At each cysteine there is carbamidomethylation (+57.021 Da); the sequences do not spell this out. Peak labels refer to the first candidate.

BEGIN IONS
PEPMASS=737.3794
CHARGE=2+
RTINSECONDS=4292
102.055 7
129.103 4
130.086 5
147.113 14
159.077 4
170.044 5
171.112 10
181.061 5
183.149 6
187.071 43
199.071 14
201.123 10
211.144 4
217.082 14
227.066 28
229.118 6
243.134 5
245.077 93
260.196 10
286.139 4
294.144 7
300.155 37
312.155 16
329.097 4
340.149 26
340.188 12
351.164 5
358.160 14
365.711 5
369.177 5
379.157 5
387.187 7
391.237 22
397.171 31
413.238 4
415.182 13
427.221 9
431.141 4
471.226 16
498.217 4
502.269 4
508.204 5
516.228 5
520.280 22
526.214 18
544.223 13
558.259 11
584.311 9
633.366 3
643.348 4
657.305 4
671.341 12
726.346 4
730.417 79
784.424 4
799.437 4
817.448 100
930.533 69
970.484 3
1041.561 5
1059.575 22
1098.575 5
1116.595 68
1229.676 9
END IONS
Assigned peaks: 147.113 -> y_1, 260.196 -> y_2, 391.237 -> y_3, 520.280 -> y_4, 633.366 -> y_5, 730.417 -> y_6, 365.711 -> y_6 2+, 817.448 -> y_7, 930.533 -> y_8, 1059.575 -> y_9, 1116.595 -> y_10, 1229.676 -> y_11, 245.077 -> b_2, 358.160 -> b_3, 415.182 -> b_4, 544.223 -> b_5, 657.305 -> b_6, 129.103 -> y_1-H2O, 130.086 -> y_1-NH3, 502.269 -> y_4-H2O, 799.437 -> y_7-H2O, 1041.561 -> y_9-H2O, 227.066 -> b_2-H2O, 340.149 -> b_3-H2O, 397.171 -> b_4-H2O, 526.214 -> b_5-H2O, 102.055 -> a_1, 217.082 -> a_2, 387.187 -> a_4, 516.228 -> a_5, 159.077 -> internal GE-CO, 171.112 -> internal LG, 183.149 -> internal PI-CO, 187.071 -> internal GE, 201.123 -> internal LS, 211.144 -> internal PI, 229.118 -> internal DL, 243.134 -> internal EL, 286.139 -> internal DLG, 300.155 -> internal LGE, 340.188 -> internal PIE, 413.238 -> internal LGEL, 427.221 -> internal ELSP, 471.226 -> internal PIEM, 584.311 -> internal PIEML
Possible peptides:
1. EDLGELSPIEMLK, probability 99%
Modified residues: none
Chemical formula: C64H108N14O23S
Theoretical neutral mass: 1472.7432 Da
Precursor error: +0.7 ppm
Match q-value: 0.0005
Protein: Uncharacterized protein (PSYICH_LOCUS1702, A0A9P0CBI3)
Position in protein: 244-256
Neutral mass: 1472.744 Da
Peptide ends: one end was not made by the enzyme

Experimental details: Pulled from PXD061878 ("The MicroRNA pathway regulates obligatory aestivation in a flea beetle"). Organism of origin: Psylliodes chrysocephalus. Sample conditions: material: whole body, adult females (pool of 4). Digestion enzyme: trypsin. The instrument was Q Exactive, and the fragmentation method was HCD.